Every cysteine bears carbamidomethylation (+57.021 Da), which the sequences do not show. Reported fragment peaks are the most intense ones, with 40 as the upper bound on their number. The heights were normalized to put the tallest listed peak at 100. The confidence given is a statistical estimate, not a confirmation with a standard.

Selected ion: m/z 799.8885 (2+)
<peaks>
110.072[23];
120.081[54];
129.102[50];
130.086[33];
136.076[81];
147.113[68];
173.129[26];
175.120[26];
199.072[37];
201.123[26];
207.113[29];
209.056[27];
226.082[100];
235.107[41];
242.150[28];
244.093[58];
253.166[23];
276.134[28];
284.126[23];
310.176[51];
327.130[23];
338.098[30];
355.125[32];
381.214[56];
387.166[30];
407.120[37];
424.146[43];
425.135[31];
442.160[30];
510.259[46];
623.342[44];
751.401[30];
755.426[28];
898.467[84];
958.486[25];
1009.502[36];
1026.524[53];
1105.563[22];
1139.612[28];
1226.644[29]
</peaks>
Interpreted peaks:
* 147.113 = y1
* 310.176 = y2
* 381.214 = y3
* 510.259 = y4
* 623.342 = y5
* 751.401 = y6
* 898.467 = y7
* 1026.524 = y8
* 1139.612 = y9
* 1226.644 = y10
* 244.093 = b2
* 129.102 = y1-H2O
* 130.086 = y1-NH3
* 1009.502 = y8-NH3
* 226.082 = b2-H2O
* 355.125 = b3-H2O
* 442.160 = b4-H2O
* 173.129 = internal-SL-CO
* 201.123 = internal-SL
* 207.113 = internal-AY-CO
* 235.107 = internal-AY
* 242.150 = internal-LQ
* 276.134 = internal-QF
* 120.081 = imm F
* 136.076 = imm Y
Candidate peptides:
  ENESLQFQLEAYK, 99%
PTMs: none | Calculated mass: 1597.7624 Da | Precursor mass error: +0.0 ppm | Share of listed intensity explained: 73% | Measured neutral mass: 1597.762 Da | Residues whose order the peaks leave open: E1-N2

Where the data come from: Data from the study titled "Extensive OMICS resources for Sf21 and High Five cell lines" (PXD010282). Species in the dataset: Spodoptera frugiperda and Trichoplusia ni. Experimental condition: strain: Sf21; material: cells; extract: tryptic peptides, high pH reversed-phase prefractionated; method: MaxQuant Andromeda peak list, HCD FTMS. Digest: trypsin. Fragment m/z values are singly charged equivalents where a charge could be assigned, and as recorded otherwise.